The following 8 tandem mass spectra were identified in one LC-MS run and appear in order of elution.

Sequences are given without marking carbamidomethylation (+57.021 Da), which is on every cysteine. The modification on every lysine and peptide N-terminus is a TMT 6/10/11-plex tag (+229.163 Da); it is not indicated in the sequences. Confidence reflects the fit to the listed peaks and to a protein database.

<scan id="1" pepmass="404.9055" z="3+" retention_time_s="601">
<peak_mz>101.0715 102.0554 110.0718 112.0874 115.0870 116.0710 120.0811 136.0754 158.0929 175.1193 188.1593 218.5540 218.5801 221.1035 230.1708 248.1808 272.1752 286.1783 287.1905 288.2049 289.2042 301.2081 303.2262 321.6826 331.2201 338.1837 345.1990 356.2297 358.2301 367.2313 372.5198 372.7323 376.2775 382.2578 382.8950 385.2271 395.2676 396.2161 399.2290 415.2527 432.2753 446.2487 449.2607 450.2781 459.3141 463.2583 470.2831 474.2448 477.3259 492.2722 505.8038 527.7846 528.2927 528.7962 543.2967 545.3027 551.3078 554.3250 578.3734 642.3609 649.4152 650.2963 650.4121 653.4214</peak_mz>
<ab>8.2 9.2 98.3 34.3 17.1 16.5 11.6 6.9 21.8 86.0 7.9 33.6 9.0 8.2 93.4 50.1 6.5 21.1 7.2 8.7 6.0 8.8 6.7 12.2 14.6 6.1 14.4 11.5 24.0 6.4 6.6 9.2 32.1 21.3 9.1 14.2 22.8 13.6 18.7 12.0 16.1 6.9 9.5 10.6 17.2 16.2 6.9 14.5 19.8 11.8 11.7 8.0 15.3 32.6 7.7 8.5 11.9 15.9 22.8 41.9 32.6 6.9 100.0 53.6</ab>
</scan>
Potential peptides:
#1 AGGRPEQLR, 99%
Modified residues: only the fixed ones
Theoretical neutral mass: 1211.6938 Da
Explained intensity: 33%
Bond coverage: 8 of 8
Protein's organism: Rattus norvegicus
Precursor neutral mass: 1211.695 Da
Interpreted peaks: 175.1193 [y1], 288.2049 [y2], 545.3027 [y4], 642.3609 [y5], 321.6826 [y5²⁺], 301.2081 [b1], 358.2301 [b2], 415.2527 [b3], 286.1783 [b4²⁺], 399.2290 [b6²⁺], 463.2583 [b7²⁺], 158.0929 [y1-NH3], 554.3250 [b4-NH3], 101.0715 [immonium Q], 102.0554 [immonium E], 112.0874 [immonium R-NH3], 230.1708 [intact tag]

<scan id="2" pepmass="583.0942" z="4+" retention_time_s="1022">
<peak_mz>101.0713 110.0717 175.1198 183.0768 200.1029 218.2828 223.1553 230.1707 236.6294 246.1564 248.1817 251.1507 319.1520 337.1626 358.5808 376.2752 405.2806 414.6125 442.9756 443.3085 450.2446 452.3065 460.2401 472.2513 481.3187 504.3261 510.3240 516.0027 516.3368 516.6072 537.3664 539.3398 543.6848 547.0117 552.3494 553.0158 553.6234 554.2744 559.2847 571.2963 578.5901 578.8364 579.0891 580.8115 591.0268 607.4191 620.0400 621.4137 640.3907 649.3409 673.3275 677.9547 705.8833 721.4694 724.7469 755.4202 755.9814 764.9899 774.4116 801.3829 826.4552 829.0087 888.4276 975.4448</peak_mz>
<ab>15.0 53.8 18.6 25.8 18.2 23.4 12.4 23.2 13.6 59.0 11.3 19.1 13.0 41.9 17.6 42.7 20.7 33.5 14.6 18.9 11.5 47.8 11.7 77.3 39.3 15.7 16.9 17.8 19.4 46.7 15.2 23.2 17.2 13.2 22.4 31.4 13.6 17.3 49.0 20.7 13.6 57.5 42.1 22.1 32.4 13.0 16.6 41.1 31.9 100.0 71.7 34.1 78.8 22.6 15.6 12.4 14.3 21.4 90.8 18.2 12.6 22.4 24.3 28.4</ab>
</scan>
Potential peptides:
#1 KKEPAISSQNSPEAR, 99%
Modified residues: only the fixed ones
Theoretical neutral mass: 2328.3370 Da
Explained intensity: 52%
Bond coverage: 10 of 14
Protein's organism: Rattus norvegicus
Precursor neutral mass: 2328.348 Da
Interpreted peaks: 175.1198 [y1], 246.1564 [y2], 472.2513 [y4], 236.6294 [y4²⁺], 559.2847 [y5], 673.3275 [y6], 337.1626 [y6²⁺], 801.3829 [y7], 888.4276 [y8], 975.4448 [y9], 537.3664 [b3²⁺], 358.5808 [b3³⁺], 621.4137 [b5²⁺], 414.6125 [b5³⁺], 677.9547 [b6²⁺], 452.3065 [b6³⁺], 721.4694 [b7²⁺], 481.3187 [b7³⁺], 764.9899 [b8²⁺], 510.3240 [b8³⁺], 829.0087 [b9²⁺], 553.0158 [b9³⁺], 591.0268 [b10³⁺], 620.0400 [b11³⁺], 755.9814 [b8-H2O²⁺], 578.5901 [precursor-H2O⁴⁺], 578.8364 [precursor-NH3⁴⁺], 101.0713 [immonium Q], 230.1707 [intact tag], 579.0891 [precursor-NH3⁴⁺ iso1]

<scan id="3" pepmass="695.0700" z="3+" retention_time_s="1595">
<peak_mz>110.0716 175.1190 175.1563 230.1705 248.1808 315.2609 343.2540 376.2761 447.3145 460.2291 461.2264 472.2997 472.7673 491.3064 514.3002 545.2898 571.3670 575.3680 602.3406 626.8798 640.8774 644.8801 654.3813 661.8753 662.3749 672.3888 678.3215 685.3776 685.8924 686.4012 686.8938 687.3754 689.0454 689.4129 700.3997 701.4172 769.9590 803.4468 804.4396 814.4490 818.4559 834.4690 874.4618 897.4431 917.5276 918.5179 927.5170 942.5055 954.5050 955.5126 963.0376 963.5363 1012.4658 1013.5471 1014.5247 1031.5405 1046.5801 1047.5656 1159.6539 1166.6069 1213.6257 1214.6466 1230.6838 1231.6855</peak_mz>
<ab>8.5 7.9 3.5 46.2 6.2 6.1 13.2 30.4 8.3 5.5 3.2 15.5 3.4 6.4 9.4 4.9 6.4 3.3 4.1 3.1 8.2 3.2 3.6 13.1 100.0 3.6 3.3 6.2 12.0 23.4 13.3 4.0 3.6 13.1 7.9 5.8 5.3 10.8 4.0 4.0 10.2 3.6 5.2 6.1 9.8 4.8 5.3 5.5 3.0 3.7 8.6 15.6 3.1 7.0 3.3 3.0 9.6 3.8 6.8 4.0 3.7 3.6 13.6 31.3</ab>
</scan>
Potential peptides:
#1 WEHLQKPENSK, 99%
Modified residues: only the fixed ones
Theoretical neutral mass: 2082.1831 Da
Explained intensity: 23%
Bond coverage: 7 of 10
Protein's organism: Rattus norvegicus
Precursor neutral mass: 2082.188 Da
Interpreted peaks: 376.2761 [y1], 803.4468 [y5], 644.8801 [y7²⁺], 701.4172 [y8²⁺], 769.9590 [y9²⁺], 834.4690 [y10²⁺], 545.2898 [b2], 640.8774 [b6²⁺], 689.4129 [b7²⁺], 110.0716 [immonium H], 230.1705 [intact tag]
Probably co-isolated: LEVENQAK, 2+, precursor 694.91. Ions: 447.3145 [y2], 571.3670 [b3], 575.3680 [y3], 814.4490 [b5], 818.4559 [y5], 917.5276 [y6], 942.5055 [b6], 1013.5471 [b7]

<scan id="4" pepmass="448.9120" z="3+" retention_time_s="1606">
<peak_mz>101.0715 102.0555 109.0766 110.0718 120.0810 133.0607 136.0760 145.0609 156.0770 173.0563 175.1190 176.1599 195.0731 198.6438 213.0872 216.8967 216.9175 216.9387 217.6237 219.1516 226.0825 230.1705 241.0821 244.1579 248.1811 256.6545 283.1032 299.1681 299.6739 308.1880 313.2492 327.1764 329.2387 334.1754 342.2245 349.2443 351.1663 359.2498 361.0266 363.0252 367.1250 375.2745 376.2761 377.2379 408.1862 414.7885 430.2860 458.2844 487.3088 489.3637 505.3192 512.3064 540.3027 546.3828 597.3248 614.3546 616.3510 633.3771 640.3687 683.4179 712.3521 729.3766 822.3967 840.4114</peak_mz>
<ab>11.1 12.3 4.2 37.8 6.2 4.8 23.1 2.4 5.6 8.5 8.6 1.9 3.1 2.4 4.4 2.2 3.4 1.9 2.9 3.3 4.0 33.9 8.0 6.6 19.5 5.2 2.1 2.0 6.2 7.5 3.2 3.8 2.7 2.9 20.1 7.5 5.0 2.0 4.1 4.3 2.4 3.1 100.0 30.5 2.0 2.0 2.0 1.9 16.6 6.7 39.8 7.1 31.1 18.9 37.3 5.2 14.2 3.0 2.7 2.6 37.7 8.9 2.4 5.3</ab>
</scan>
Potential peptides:
#1 FYGDQEK, 99%
Modified residues: only the fixed ones
Theoretical neutral mass: 1343.7127 Da
Explained intensity: 65%
Bond coverage: 6 of 6
Protein's organism: Rattus norvegicus
Precursor neutral mass: 1343.714 Da
Interpreted peaks: 376.2761 [y1], 505.3192 [y2], 633.3771 [y3], 377.2379 [b1], 540.3027 [b2], 597.3248 [b3], 712.3521 [b4], 840.4114 [b5], 359.2498 [y1-NH3], 487.3088 [y2-H2O], 244.1579 [y2-H2O²⁺], 616.3510 [y3-NH3], 308.1880 [y3-H2O²⁺], 822.3967 [b5-H2O], 349.2443 [a1], 512.3064 [a2], 145.0609 [int GD-CO], 173.0563 [int GD], 101.0715 [immonium Q], 102.0555 [immonium E], 120.0810 [immonium F], 136.0760 [immonium Y], 230.1705 [intact tag]

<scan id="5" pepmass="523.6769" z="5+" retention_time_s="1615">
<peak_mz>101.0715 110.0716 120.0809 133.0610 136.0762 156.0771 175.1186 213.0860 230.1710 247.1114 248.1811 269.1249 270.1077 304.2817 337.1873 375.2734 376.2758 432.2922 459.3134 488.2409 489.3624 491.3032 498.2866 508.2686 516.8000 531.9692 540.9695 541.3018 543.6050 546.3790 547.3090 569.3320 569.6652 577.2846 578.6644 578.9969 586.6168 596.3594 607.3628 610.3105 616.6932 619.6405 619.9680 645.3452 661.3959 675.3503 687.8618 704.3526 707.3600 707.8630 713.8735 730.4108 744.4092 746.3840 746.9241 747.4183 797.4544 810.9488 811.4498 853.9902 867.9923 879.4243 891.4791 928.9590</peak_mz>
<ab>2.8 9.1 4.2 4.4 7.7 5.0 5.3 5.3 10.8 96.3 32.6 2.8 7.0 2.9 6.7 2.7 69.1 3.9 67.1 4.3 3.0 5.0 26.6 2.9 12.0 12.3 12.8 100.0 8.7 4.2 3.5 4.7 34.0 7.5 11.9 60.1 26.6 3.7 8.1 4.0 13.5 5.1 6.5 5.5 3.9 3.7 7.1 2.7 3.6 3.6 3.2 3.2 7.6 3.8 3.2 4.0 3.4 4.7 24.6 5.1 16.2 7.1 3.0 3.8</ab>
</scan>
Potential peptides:
#1 DCAVKPCHSDEVPDGIK, 99%
Modified residues: only the fixed ones
Theoretical neutral mass: 2613.3499 Da
Explained intensity: 20%
Bond coverage: 9 of 16
Protein's organism: Rattus norvegicus
Precursor neutral mass: 2613.348 Da
Interpreted peaks: 376.2758 [y1], 489.3624 [y2], 546.3790 [y3], 516.8000 [b5²⁺], 645.3452 [b7²⁺], 713.8735 [b8²⁺], 543.6050 [b10³⁺], 879.4243 [b11²⁺], 586.6168 [b11³⁺], 928.9590 [b12²⁺], 619.6405 [b12³⁺], 110.0716 [immonium H], 230.1710 [intact tag]

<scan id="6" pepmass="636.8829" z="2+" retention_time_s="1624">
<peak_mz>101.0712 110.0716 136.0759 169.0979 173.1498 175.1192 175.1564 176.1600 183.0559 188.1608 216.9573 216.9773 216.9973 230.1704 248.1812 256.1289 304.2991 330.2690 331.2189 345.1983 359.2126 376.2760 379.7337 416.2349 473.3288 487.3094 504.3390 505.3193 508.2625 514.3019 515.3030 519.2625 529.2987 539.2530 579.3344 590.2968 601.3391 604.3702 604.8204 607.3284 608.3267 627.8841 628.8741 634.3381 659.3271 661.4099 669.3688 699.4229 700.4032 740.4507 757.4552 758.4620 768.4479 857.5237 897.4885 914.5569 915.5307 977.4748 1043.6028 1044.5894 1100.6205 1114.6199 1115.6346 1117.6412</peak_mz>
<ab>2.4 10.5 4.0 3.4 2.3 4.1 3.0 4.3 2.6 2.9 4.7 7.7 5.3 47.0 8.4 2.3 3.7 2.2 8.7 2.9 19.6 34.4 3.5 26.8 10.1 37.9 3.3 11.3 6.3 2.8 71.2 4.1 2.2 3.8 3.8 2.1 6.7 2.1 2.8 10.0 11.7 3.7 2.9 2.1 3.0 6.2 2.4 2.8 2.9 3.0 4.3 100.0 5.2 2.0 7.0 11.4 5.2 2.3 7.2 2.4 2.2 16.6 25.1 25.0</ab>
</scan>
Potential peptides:
#1 EGVPGVEK, 99%
Modified residues: only the fixed ones
Theoretical neutral mass: 1271.7491 Da
Explained intensity: 60%
Bond coverage: 6 of 7
Protein's organism: Rattus norvegicus
Precursor neutral mass: 1271.751 Da
Interpreted peaks: 376.2760 [y1], 505.3193 [y2], 661.4099 [y4], 758.4620 [y5], 379.7337 [y5²⁺], 857.5237 [y6], 914.5569 [y7], 359.2126 [b1], 416.2349 [b2], 515.3030 [b3], 768.4479 [b6], 897.4885 [b7], 740.4507 [y5-H2O], 331.2189 [a1], 487.3094 [a3], 230.1704 [intact tag]

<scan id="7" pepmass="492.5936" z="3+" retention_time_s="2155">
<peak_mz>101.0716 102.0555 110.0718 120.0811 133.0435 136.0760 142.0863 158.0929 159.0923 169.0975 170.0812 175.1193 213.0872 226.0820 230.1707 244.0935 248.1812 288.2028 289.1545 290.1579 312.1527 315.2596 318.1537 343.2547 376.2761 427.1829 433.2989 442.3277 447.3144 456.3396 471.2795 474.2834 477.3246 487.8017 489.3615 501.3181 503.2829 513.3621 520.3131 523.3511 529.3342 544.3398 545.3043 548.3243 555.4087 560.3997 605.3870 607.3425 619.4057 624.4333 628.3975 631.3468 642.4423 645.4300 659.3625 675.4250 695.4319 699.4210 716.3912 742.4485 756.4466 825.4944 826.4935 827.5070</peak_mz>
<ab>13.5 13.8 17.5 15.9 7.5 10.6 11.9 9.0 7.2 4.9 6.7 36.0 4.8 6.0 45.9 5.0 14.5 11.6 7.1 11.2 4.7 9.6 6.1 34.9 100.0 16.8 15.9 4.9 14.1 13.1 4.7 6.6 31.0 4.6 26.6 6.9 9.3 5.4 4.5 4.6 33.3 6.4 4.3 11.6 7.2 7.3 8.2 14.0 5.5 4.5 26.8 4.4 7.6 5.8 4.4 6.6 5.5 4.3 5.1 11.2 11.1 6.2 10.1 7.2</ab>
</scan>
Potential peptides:
#1 LCQENQWLR, 99%
Modified residues: only the fixed ones
Theoretical neutral mass: 1474.7554 Da
Explained intensity: 27%
Bond coverage: 7 of 8
Precursor neutral mass: 1474.759 Da
Interpreted peaks: 175.1193 [y1], 288.2028 [y2], 474.2834 [y3], 716.3912 [y5], 343.2547 [b1], 503.2829 [b2], 631.3468 [b3], 158.0929 [y1-NH3], 315.2596 [a1], 101.0716 [immonium Q], 102.0555 [immonium E], 133.0435 [immonium C(cam)], 159.0923 [immonium W], 230.1707 [intact tag]

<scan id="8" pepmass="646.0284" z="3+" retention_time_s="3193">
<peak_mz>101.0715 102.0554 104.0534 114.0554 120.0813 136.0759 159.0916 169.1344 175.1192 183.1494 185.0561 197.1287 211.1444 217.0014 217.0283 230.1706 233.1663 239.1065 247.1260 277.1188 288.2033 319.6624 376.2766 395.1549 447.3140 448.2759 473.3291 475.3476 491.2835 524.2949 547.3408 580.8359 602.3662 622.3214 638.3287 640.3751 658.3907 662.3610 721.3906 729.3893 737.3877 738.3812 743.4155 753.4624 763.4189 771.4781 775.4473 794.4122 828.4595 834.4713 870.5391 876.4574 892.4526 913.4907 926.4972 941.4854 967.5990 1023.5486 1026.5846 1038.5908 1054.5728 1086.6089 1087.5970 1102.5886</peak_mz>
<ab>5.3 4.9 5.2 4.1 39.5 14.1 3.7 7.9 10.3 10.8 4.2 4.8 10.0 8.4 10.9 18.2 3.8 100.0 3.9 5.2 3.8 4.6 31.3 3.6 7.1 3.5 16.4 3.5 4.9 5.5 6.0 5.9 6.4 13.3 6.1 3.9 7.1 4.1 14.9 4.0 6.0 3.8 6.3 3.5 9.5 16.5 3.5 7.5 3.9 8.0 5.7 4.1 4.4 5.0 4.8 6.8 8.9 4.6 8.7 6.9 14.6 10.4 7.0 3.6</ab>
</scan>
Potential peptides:
#1 FNMVIPLVDGM[Oxidation]IVSR, 90%
Modified residues: oxidation on M11
Theoretical neutral mass: 1935.0525 Da
Explained intensity: 24%
Bond coverage: 6 of 14
Precursor neutral mass: 1935.063 Da
Interpreted peaks: 175.1192 [y1], 892.4526 [y8], 1102.5886 [y10], 491.2835 [b2], 622.3214 [b3], 721.3906 [b4], 834.4713 [b5], 729.3893 [y7-CH4SO], 828.4595 [y8-CH4SO], 1038.5908 [y10-CH4SO], 1026.5846 [b7-H2O], 104.0534 [immonium M], 120.0813 [immonium F], 230.1706 [intact tag]

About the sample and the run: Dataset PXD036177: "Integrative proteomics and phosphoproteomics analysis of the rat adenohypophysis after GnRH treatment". The biological source of the sample is Rattus norvegicus. Recorded for this sample: material: adenohypophysis; multiplexed conditions: negative control and GnRH (gonadorelin) treated. The digesting enzyme was trypsin. These are HCD spectra acquired on Q Exactive HF.